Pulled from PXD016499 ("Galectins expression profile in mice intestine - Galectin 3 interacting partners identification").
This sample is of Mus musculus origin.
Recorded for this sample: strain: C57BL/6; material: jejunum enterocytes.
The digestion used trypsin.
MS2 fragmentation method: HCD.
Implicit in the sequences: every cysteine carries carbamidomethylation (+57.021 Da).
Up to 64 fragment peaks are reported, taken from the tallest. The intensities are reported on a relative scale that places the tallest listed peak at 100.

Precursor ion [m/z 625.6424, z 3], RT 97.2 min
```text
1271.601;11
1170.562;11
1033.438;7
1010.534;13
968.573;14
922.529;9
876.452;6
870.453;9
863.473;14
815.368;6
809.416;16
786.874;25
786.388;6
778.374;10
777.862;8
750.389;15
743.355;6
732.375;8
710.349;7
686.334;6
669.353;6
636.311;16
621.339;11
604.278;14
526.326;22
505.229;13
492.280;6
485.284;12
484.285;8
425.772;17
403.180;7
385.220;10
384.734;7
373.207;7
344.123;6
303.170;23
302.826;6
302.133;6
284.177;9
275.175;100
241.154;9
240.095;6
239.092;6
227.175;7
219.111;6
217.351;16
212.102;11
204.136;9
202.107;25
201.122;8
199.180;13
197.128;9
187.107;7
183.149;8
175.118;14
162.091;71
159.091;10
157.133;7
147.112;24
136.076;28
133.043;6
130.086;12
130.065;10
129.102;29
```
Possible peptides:
* [+26.0157]-IYSDVTCFLEHVTHK: 0.85
Modifications: an acetaldehyde adduct on the N-terminus
Theoretical neutral mass: 1873.9033 Da
Explained intensity: 50%
Cleavages seen: 13 of 14
Organism: Mus musculus
Measured neutral mass: 1873.905 Da
Residues whose order the peaks leave open: I1-Y2
Peaks accounted for: a2 = 275.18; y1-H2O = 129.10; imm Y = 136.08; y13²⁺ = 786.87; y1 = 147.11; b2 = 303.17; y10²⁺ = 636.31; y6 = 750.39; y7 = 863.47; y8 = 1010.53; b4 = 505.23; y1-NH3 = 130.09; y5 = 621.34; y9 = 1170.56; y10 = 1271.60; y3 = 385.22; y13-NH3²⁺ = 778.37; y2 = 284.18; y6-H2O = 732.38; y4 = 484.29; y13-H2O²⁺ = 777.86; int(VT) = 201.12; int(SDVT) = 403.18; int(SDV) = 302.13; y12²⁺ = 743.36; imm C(cam) = 133.04